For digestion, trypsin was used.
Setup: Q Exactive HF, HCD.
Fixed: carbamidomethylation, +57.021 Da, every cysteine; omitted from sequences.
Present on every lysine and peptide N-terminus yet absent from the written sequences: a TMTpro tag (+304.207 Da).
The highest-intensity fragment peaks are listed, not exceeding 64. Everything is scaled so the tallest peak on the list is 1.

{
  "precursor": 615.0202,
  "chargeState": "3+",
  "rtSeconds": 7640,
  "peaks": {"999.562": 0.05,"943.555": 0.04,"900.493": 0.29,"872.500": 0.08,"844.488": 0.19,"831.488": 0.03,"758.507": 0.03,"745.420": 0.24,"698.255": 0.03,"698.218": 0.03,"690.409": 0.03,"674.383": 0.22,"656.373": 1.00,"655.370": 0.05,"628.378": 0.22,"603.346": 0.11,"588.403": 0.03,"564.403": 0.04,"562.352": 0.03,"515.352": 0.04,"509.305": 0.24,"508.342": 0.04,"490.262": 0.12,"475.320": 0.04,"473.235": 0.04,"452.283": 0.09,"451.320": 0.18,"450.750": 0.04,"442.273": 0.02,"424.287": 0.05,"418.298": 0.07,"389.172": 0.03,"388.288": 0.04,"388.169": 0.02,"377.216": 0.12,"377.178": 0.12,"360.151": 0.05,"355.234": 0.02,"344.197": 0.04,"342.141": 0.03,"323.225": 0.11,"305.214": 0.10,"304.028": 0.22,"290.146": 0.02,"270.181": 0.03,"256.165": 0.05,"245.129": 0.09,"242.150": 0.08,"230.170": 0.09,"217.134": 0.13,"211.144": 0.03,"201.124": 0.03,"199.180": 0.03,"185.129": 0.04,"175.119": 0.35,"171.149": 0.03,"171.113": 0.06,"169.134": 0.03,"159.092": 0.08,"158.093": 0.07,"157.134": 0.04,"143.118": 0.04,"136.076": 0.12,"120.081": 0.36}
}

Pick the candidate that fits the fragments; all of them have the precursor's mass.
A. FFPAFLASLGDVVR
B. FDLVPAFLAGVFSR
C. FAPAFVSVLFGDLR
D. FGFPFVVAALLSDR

Best fit: D
Series b and y, matched ions: 3 for A, 2 for B, 2 for C and 14 for D.

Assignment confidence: 0.99
Peak annotations: 175.119 = y1, 290.146 = y2, 377.178 = y3, 490.262 = y4, 603.346 = y5, 674.383 = y6, 745.420 = y7, 844.488 = y8, 943.555 = y9, 452.283 = b1, 509.305 = b2, 656.373 = b3, 900.493 = b5, 999.562 = b6, 158.093 = y1-NH3, 360.151 = y3-NH3, 473.235 = y4-NH3, 424.287 = a1, 628.378 = a3, 872.500 = a5, 143.118 = internal VA-CO, 157.134 = internal AL-CO, 171.113 = internal VA, 185.129 = internal AL, 201.124 = internal LS, 217.134 = internal FP-CO, 242.150 = internal VAA, 245.129 = internal FP, 256.165 = internal AAL, 270.181 = internal VVA, 344.197 = internal PFV, 355.234 = internal VAAL, 120.081 = immonium F, 305.214 = whole tag